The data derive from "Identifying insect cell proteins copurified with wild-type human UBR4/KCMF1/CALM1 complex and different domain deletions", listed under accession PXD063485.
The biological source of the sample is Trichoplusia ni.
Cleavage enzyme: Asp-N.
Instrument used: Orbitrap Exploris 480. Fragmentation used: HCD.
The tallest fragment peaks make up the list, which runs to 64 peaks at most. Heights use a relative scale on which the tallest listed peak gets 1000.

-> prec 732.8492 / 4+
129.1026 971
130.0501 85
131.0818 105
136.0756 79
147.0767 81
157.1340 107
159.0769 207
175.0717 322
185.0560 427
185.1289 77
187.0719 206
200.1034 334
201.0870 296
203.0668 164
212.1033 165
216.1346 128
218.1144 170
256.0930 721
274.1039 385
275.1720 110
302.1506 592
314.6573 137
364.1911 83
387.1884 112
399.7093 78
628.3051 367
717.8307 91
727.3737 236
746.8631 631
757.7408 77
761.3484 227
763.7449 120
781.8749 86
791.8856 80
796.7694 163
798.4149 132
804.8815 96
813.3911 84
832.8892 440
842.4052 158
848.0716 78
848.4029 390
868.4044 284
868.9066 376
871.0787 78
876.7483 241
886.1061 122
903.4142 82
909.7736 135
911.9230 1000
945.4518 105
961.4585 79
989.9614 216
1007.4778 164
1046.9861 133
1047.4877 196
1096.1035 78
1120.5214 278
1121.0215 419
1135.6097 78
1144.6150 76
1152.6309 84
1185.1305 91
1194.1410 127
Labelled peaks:
| m/z | ion |
|---|---|
| 302.1506 | y2 +PW |
| 746.8631 | y12 2+ |
| 832.8892 | y14 2+ +GN(deam) |
| 868.4044 | y15 2+ +A |
| 911.9230 | y16 2+ +S |
| 961.4585 | y17 2+ +V |
| 989.9614 | y18 2+ +G |
| 1046.9861 | y19 2+ +N |
| 1120.5214 | y20 2+ +F |
| 848.0716 | y23 3+ +SSK |
| 203.0668 | b2 +DS |
| 274.1039 | b3 +A |
| 387.1884 | b4 +I |
| 1007.4778 | b10 |
| 903.4142 | y16-NH3 2+ |
| 185.0560 | b2-H2O |
| 256.0930 | b3-H2O |
| 175.0717 | a2 |
| 131.0818 | int(SA-CO) |
| 157.1340 | int(AI-CO) |
| 159.0769 | int(SA) |
| 185.1289 | int(AI) |
| 187.0719 | int(GE) |
| 216.1346 | int(SK) |
| 136.0756 | immonium Y |
| 868.9066 | y15 2+ M+1 |
| 1047.4877 | y19 2+ M+1 |
| 1121.0215 | y20 2+ M+1 |
Proposed peptide: DSAISSKFNGVSAGN(deam)GRTGEERYLEPW
Certainty: 0.90
Not ruled out: none found
Modified residues: deamidation on N15 | Calculated monoisotopic mass: 2927.3686 Da | Precursor mass error: -0.3 ppm | Bonds covered: 12 of 26 | Source protein: Ataxin-2 homolog isoform X1 (LOC113503090, A0A7E5WK36) | Location: 116-142 | Measured neutral mass: 2927.368 Da